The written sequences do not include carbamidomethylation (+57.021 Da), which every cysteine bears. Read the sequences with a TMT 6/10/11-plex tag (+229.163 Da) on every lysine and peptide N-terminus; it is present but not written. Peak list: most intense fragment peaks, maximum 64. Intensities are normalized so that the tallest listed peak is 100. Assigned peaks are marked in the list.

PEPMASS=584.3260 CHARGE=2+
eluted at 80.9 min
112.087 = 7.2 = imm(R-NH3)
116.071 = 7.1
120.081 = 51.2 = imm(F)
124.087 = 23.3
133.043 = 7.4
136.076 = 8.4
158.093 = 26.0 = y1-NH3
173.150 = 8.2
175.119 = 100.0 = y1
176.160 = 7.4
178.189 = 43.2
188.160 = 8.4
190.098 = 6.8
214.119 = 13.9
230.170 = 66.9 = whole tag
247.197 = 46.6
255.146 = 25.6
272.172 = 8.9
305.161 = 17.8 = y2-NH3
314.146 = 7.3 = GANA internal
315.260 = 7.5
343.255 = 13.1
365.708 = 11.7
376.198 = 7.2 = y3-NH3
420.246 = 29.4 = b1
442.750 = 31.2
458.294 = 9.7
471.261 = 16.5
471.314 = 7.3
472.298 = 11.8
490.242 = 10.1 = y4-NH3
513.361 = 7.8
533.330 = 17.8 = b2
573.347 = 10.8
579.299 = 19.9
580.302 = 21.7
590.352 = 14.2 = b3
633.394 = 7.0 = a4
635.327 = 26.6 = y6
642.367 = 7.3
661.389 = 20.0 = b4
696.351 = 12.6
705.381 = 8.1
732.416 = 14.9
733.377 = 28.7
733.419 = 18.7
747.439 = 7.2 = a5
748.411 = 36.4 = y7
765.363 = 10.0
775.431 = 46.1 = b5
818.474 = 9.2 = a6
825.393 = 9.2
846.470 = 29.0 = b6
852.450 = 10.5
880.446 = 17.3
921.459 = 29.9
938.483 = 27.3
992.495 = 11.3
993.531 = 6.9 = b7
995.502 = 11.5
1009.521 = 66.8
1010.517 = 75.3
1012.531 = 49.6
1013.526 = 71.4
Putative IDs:
1. W(+3.99)LGANAFR 0.90
Molecular formula: C51[13C]4H83N14[15N]O13
Calculated mass: 1166.6399 Da
Intensity explained: 39%
Backbone bonds with an ion: 7 of 7
Source protein: Beta-glucuronidase (GUSB, P08236)
Location: 375-382
Species: Homo sapiens
Neutral mass: 1166.637 Da

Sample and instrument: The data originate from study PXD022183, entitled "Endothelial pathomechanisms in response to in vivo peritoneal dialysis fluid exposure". The sample was prepared from Homo sapiens. Enzyme: trypsin. Instrument: Q Exactive, HCD.